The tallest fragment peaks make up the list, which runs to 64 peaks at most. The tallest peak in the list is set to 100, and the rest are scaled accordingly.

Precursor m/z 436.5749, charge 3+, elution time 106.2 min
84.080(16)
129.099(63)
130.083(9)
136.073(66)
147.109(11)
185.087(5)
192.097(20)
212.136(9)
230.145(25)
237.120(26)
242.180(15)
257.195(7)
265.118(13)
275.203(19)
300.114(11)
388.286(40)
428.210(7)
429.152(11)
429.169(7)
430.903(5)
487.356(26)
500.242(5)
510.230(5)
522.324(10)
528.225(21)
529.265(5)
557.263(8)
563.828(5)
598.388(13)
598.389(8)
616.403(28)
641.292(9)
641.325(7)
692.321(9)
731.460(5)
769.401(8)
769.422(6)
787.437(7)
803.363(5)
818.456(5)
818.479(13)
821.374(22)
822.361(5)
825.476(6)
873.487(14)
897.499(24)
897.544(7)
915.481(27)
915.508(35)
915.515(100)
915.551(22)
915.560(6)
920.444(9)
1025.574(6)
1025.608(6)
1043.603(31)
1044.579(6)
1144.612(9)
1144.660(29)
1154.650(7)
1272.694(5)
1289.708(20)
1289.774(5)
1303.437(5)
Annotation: 275.20 (y2 +KK), 388.29 (y3 +L), 487.36 (y4 +V), 616.40 (y5 +E), 818.46 (y7 +SD), 915.52 (y8 +P), 1043.60 (y9 +K), 1144.66 (y10 +T), 265.12 (b2 +YT), 692.32 (b6), 821.37 (b7 +E), 920.44 (b8 +V), 257.20 (y2-18), 598.39 (y5-18), 897.50 (y8-18), 1025.61 (y9-18), 563.83 (y10-18^2), 803.36 (b7-18), 237.12 (a2), 430.90 (p-17^3), 428.21 (internal KPSD), 528.23 (internal PSDEV), 84.08 (imm. K-17), 136.07 (imm. Y)
Candidate: YTKPSDEVLKK - almost certain, 99%
Modifications: none
Formula: C59H98N14O19
Precursor error: -7.9 ppm
Explained intensity: 53%
Cleavages seen: 8 of 10
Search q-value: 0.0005
From protein: Peptide methionine sulfoxide reductase MsrA/MsrB (msrAB, O25011)
Measured neutral mass: 1306.703 Da
Residues the ladder does not order: S5-D6

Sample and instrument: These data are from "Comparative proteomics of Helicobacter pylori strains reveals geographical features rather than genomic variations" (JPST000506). Sample details: organism: Helicobacter pylori. Protease: trypsin.